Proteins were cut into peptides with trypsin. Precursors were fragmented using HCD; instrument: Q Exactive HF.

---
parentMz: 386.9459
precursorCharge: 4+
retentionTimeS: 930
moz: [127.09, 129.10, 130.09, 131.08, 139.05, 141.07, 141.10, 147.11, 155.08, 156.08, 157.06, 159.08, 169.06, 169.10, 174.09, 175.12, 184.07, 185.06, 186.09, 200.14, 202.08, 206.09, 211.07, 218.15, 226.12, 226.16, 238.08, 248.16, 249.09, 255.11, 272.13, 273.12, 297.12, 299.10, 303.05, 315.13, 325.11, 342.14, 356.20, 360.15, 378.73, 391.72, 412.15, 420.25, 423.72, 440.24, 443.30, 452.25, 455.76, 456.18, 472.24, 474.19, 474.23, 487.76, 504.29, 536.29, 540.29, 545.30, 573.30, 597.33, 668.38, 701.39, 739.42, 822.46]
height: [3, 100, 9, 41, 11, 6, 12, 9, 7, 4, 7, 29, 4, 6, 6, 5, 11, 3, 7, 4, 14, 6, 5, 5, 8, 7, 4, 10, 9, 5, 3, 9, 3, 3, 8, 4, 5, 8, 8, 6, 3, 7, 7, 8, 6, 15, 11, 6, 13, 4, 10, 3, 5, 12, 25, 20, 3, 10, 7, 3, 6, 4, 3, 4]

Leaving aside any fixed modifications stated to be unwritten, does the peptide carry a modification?
Yes. Modification list: oxidation on M8.

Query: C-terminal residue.
K (lysine).

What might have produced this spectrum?
SANSNPAM[Oxidation]APRERK [99%]

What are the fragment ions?
y(1)-H2O+	129.10
a(2)+	131.08
b(2)+	159.08
y(9)-CH4SO++	504.29
y(9)++	536.29
y(8)-CH4SO++	455.76
y(8)++	487.76
y(1)-NH3+	130.09
b(3)+	273.12
y(1)+	147.11
y(7)-CH4SO++	420.25
b(4)-H2O+	342.14
b(4)+	360.15
b(2)-H2O+	141.07
y(5)-NH3+	668.38
y(7)++	452.25
b(3)-H2O+	255.11
b(5)-H2O+	456.18
y(6)-NH3+	739.42
b(5)+	474.19
y(6)++	378.73

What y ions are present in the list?
y1, y6, y7, y8 and y9.

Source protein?
Somatostatin (SST, P61278), residues 89 to 102.

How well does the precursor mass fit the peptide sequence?
Taking 386.9454 as the calculated m/z, the error equals +1.3 ppm.